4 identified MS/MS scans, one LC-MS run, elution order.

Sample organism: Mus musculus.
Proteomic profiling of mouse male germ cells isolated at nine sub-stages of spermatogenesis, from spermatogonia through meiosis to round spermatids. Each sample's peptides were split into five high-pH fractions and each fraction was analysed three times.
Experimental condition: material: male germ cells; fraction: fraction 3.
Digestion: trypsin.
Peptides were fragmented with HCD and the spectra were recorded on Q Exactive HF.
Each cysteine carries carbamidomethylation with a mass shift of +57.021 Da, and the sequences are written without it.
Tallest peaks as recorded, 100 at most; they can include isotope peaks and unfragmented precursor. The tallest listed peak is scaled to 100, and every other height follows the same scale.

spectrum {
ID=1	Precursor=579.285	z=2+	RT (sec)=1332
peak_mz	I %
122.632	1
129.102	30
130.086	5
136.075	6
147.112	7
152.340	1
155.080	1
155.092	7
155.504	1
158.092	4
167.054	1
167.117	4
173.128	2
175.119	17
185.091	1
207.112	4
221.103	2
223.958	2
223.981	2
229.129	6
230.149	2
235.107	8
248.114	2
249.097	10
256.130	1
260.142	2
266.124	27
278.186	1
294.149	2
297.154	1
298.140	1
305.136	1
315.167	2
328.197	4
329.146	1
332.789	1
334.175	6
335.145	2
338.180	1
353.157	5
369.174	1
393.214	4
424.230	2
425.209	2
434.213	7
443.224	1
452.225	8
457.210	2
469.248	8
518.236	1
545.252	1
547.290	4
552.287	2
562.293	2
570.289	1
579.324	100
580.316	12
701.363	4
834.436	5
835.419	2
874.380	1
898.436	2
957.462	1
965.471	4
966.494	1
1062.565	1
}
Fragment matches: 129.102 [y1-18]; 147.112 [y1]; 136.075 [imm. Y]; 130.086 [y1-17]; 834.436 [y7-64]; 701.363 [b6]; 547.290 [prec-64(2+)]; 965.471 [y8-64]; 393.214 [y3-64]; 294.149 [y2]; 898.436 [y7]; 230.149 [y2-64]; 552.287 [y4-18]; 457.210 [y3]; 260.142 [b2]; 570.289 [y4]
Candidates: {"KMAQELYM[Oxidation]K": 0.90}
Modified residues: oxidation on M8
Share of listed intensity explained: 22%
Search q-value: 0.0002
Species: Mus musculus
Measured neutral mass: 1156.555 Da
Residues the ladder does not order: K1-M2, A3-E5

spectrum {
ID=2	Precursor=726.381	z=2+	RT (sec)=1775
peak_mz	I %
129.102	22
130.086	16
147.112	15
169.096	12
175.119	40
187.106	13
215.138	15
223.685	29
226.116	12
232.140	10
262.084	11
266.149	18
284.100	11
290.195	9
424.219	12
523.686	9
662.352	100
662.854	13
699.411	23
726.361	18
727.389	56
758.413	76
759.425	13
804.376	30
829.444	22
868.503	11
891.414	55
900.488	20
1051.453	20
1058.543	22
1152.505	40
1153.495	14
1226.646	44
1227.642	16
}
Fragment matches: 662.352 [y15(2+)]; 758.413 [y8]; 1226.646 [y14]; 175.119 [y1]; 1058.543 [y12]; 829.444 [y9]; 900.488 [y10]; 266.149 [int. APP]; 1227.642 [y14 13C]; 662.854 [y15(2+) 13C]; 169.096 [int. AP]; 424.219 [int. PPASA]; 226.116 [b3]
Candidates: {"GAPPASAAAPASGASLR": 0.90}
Modified residues: none
Share of listed intensity explained: 48%
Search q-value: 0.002
Species: Mus musculus
Measured neutral mass: 1450.747 Da
Residues the ladder does not order: G1-A2, P4-A5, S6-A7, P10-L16

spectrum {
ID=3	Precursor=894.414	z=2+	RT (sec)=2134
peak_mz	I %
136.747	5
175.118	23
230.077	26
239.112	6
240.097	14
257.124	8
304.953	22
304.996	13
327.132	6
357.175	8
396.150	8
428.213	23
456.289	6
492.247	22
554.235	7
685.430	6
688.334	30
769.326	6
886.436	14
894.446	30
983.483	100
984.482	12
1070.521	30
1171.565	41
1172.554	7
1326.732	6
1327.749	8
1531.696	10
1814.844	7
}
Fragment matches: 983.483 [y10]; 1171.565 [y12]; 688.334 [y7]; 1070.521 [y11]; 175.118 [y1]; 492.247 [y10(2+)]; 886.436 [y9]; 240.097 [b2-17]; 984.482 [y10 13C]; 1531.696 [y15]; 257.124 [b2]; 239.112 [b2-18]; 327.132 [b3-17]
Candidates: {"QQSSWTSPPTPGSSGQR": 0.90}
Modified residues: none
Share of listed intensity explained: 62%
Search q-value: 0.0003
Measured neutral mass: 1786.813 Da
Residues the ladder does not order: S3-W5, P9-T10, P11-Q16

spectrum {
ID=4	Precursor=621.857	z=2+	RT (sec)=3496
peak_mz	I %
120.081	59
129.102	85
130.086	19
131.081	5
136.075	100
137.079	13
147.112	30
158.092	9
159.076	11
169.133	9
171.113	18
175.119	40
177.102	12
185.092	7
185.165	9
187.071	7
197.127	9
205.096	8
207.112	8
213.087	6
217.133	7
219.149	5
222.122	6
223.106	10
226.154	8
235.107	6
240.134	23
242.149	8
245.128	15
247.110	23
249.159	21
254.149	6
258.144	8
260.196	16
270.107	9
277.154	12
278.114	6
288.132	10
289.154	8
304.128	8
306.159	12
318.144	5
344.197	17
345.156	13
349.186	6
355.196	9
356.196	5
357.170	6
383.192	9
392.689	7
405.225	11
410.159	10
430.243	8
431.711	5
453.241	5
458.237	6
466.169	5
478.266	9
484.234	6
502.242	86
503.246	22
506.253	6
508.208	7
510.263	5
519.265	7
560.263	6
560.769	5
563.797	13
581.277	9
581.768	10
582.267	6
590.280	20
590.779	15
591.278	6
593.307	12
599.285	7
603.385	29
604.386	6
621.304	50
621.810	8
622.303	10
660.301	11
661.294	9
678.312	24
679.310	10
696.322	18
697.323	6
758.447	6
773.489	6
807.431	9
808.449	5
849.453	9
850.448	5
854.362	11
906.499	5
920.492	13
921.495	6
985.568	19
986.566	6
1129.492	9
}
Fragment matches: 129.102 [y1-18]; 120.081 [imm. F]; 147.112 [y1]; 603.385 [y5]; 240.134 [b2-18]; 130.086 [y1-17]; 985.568 [y9]; 260.196 [y2]; 355.196 [b3]; 258.144 [b2]; 986.566 [y9 13C]; 773.489 [y7]; 604.386 [y5 13C]
Candidates: {"KEPDGIPFVLK": 0.99}
Modified residues: none
Share of listed intensity explained: 23%
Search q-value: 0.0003
Species: Mus musculus
Measured neutral mass: 1241.699 Da
Residues the ladder does not order: K1-E2, G5-I6, P7-V9